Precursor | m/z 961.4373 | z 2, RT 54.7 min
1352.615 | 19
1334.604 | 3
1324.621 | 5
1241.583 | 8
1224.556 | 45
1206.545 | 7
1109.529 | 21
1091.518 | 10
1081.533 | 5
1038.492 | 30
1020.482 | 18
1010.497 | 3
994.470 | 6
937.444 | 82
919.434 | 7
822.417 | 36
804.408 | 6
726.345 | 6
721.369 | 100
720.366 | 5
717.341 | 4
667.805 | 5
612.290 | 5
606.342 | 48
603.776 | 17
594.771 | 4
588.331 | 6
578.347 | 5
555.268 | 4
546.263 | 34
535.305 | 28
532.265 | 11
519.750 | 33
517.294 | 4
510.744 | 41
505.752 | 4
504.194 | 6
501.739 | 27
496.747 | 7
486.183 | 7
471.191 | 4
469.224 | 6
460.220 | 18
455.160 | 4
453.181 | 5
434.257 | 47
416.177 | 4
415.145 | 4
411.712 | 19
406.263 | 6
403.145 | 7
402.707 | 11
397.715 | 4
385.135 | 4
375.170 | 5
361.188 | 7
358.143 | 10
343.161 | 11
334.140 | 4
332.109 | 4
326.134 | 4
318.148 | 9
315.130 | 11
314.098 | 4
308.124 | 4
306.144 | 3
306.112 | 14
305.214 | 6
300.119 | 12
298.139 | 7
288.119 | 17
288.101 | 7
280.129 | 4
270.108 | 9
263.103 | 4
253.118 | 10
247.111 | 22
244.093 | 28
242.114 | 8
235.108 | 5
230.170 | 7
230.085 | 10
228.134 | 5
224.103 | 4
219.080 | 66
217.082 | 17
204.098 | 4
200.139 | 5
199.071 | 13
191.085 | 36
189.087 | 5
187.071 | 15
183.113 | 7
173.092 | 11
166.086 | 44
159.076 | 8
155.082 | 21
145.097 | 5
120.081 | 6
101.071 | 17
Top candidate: [TMTpro]-ETADTDTADQVM[Oxidation]ASF - 99%
Modifications: a TMTpro tag on the N-terminus and oxidation on M12; Elemental formula: C73[13C]7H125N17[15N]2O33S; Monoisotopic mass: 1920.8583 Da; Precursor error: +0.9 ppm; Share of listed intensity explained: 71%; Backbone bonds with an ion: 13 of 14; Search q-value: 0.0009; Protein match: Alpha-actinin-1 (ACTN1, P12814); Species: Homo sapiens; Cleavage: one end was not made by the enzyme; Order not shown by the fragments: M12-A13
Peak assignments:
- 721.369: b4
- 937.444: b6
- 219.080: int M[Oxidation]A
- 606.342: b3
- 434.257: b1
- 1224.556: b9
- 166.086: y1
- 191.085: int M[Oxidation]A-28
- 822.417: b5
- 1038.492: b7
- 535.305: b2
- 244.093: int DQ
- 247.111: int VM[Oxidation]
- 1109.529: b8
- 155.082: int TA-18
- 1352.615: b10
- 1020.482: b7-18
- 101.071: imm Q
- 217.082: int DT
- 288.119: int TAD
- 187.071: int AD
- 306.112: int M[Oxidation]AS
- 199.071: int DT-18
- 343.161: int DQV
- 173.092: int TA
- 315.130: int ADQ
- 253.118: y2
- 1091.518: b8-18
- 270.108: int TAD-18
- 318.148: int VM[Oxidation]A
- 159.076: int AS
- 919.434: b6-18
- 1206.545: b9-18
- 403.145: int ADTD
- 288.101: int M[Oxidation]AS-18
- 120.081: imm F
- 305.214: whole tag
- 588.331: b3-18
- 804.408: b5-18
- 406.263: a1
- 453.181: y4-18
- 235.108: y2-18
- 189.087: int DT-28
- 145.097: int TA-28
- 228.134: int QV
- 200.139: int QV-28
- 1324.621: a10
- 578.347: a3
- 375.170: int QVM[Oxidation]
- 1081.533: a8
- 471.191: y4
- 416.177: int TADQ
- 314.098: int DTD-18
- 517.294: b2-18
- 332.109: int DTD
- 1010.497: a7
- 306.144: y3-18
- 1334.604: b10-18

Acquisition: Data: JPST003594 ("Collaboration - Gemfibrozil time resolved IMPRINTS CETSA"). The sample is from Homo sapiens. The sample: strain: PC3; fraction: 18. The peptides come from proteins digested with trypsin. The measurements used Q Exactive as the mass spectrometer and HCD for fragmentation.